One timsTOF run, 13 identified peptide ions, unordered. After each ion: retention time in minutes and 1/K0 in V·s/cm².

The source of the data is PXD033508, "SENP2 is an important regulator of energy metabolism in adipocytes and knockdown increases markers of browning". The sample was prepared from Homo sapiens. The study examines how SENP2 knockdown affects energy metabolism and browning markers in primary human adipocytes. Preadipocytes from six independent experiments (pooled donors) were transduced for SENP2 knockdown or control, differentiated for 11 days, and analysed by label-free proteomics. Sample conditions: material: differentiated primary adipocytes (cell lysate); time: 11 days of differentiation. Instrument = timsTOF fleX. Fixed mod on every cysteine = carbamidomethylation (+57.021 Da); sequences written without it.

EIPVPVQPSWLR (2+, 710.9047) RT 79.4 min; 1/K0 = 0.943
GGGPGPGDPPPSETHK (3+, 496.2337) RT 4.6 min; 1/K0 = 0.729
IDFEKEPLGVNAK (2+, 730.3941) RT 26.0 min; 1/K0 = 1.002
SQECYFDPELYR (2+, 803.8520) RT 42.2 min; 1/K0 = 1.016
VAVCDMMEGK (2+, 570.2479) RT 22.8 min; 1/K0 = 0.844
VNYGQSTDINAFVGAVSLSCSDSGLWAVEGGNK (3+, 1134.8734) RT 77.2 min; 1/K0 = 1.117
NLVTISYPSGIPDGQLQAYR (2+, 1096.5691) RT 52.6 min; 1/K0 = 1.182
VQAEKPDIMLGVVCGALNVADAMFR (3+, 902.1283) RT 80.6 min; 1/K0 = 1.006
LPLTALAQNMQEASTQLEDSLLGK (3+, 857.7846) RT 80.5 min; 1/K0 = 1.037
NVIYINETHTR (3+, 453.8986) RT 11.5 min; 1/K0 = 0.762
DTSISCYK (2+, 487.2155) RT 6.7 min; 1/K0 = 0.792
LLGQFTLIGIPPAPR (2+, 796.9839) RT 67.0 min; 1/K0 = 1.018
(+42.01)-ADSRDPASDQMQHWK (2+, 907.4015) RT 16.6 min; 1/K0 = 0.997